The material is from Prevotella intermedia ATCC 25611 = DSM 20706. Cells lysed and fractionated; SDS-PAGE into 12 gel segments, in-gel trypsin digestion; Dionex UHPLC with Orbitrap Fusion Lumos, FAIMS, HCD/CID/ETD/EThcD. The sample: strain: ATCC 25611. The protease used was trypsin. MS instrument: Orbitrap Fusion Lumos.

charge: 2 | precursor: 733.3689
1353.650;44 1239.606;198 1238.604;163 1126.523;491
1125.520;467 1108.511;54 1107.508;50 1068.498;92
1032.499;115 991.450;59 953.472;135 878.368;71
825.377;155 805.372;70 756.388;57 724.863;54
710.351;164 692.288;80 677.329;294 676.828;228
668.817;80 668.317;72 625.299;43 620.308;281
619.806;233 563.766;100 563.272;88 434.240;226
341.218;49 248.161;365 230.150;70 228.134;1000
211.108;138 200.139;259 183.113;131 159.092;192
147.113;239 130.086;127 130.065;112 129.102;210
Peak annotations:
147.113: y_1 +K
248.161: y_2 +T
434.240: y_3 +W
710.351: y_5 +FE
825.377: y_6 +D
953.472: y_7 +K
1068.498: y_8 +D
1125.520: y_9 +G
1238.604: y_10 +I
619.806: y_10++
676.828: y_11++ +N
228.134: b_2 +IN
341.218: b_3 +I
756.388: b_7
1032.499: b_9 +FE
129.102: y_1-H2O
130.086: y_1-NH3
230.150: y_2-H2O
1107.508: y_9-H2O
668.317: y_11-NH3++
211.108: b_2-NH3
200.139: a_2
724.863: prec-NH3++
159.092: immonium W
620.308: y_10++ isotope
668.817: y_11-NH3++ isotope
677.329: y_11++ isotope
1108.511: y_9-H2O isotope
1126.523: y_9 isotope
1239.606: y_10 isotope
Putative peptide: INIGDKDFEWTK 99%
Mods: none
Elemental formula: C67H100N16O21
Share of listed intensity explained: 89%
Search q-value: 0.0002
Cleavage: one end was not made by the enzyme